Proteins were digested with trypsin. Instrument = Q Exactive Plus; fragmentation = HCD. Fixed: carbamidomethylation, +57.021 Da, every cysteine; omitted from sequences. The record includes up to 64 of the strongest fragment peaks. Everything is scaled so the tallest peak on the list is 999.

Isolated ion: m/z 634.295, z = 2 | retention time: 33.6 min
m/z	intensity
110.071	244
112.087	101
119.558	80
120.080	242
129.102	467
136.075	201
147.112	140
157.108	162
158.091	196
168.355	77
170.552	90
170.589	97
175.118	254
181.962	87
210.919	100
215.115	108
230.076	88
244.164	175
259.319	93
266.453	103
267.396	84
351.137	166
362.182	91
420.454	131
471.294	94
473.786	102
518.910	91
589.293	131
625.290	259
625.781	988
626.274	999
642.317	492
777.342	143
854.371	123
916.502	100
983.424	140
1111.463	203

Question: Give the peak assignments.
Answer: {"175.118": "y1", "626.274": "y5", "854.371": "y7", "983.424": "y8", "1111.463": "y9", "642.317": "b5", "157.108": "y1-18", "158.091": "y1-17", "215.115": "y2-17", "362.182": "y3-17", "625.290": "precursor-18(2+)", "625.781": "precursor-17(2+)", "112.087": "R-17 immonium", "120.080": "F immonium"}

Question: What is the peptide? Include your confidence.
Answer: RQEIDSCFGR
How sure: 0.99
Next best: -